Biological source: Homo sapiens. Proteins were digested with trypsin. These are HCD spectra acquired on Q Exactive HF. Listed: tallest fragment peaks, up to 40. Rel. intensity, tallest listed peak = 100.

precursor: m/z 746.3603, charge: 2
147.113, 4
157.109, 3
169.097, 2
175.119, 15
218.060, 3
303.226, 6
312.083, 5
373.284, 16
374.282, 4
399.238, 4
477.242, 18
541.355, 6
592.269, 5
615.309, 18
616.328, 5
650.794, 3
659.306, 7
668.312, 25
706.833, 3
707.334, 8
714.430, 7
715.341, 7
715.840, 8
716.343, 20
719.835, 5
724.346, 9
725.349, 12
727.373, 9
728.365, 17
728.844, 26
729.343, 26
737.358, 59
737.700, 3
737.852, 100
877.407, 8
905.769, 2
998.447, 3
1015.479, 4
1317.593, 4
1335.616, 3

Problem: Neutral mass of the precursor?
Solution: Taking the proton mass 1.00728 off the m/z and then multiplying by 2 gives 1490.706 Da.

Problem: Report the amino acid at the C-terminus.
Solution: R, that is, arginine.

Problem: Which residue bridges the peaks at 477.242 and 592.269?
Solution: The distance between the peaks is 115.027, which fits the residue mass of aspartate (D), 115.027.

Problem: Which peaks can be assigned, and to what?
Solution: 175.12 (y1), 477.24 (y4), 592.27 (y5), 877.41 (y7), 1335.62 (y11), 668.31 (y11(2+)), 399.24 (b3), 615.31 (b5), 1015.48 (b8), 1317.59 (b11), 659.31 (b11(2+)), 157.11 (y1-H2O), 998.45 (b8-NH3), 650.79 (b11-NH3(2+)), 737.36 (prec-H2O(2+)), 737.85 (prec-NH3(2+))

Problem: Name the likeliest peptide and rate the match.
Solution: RIETDERDSTNR
Reliability: 99%